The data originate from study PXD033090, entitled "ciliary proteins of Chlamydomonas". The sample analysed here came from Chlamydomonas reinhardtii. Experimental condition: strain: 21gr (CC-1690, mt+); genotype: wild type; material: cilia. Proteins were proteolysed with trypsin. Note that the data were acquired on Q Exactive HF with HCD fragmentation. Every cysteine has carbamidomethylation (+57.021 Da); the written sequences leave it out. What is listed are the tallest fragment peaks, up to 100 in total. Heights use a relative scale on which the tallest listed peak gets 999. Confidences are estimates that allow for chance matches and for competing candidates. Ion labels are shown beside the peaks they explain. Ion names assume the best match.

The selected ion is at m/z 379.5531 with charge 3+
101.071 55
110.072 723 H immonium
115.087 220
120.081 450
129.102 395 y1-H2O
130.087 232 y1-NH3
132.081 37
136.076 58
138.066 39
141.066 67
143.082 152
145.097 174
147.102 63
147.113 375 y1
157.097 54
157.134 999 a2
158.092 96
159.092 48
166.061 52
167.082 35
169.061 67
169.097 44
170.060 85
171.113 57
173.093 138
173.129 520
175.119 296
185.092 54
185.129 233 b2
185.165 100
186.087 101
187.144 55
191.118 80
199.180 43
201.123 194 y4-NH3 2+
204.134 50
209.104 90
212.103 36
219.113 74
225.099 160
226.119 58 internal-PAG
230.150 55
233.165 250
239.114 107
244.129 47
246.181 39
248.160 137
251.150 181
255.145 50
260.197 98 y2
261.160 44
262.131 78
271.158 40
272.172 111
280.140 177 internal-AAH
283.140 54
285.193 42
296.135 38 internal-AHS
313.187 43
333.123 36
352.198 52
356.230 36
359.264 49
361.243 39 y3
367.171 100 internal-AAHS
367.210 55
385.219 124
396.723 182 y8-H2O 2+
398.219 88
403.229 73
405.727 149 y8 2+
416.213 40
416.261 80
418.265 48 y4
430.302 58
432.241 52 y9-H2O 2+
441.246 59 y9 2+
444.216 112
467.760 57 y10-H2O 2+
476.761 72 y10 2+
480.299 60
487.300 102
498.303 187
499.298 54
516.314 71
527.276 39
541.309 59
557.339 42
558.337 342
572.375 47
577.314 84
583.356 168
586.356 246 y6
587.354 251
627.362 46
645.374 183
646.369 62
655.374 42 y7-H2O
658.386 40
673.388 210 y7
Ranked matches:
#1 ALAAHSPAGTLK (0.99)
Mods: none
Error: +2.2 ppm
Share of listed intensity explained: 39%
Bonds covered: 9 of 11
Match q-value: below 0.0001
Taxon: Chlamydomonas reinhardtii
Precursor neutral mass: 1135.637 Da
Stretches of unproven order: A1-L2, P7-A8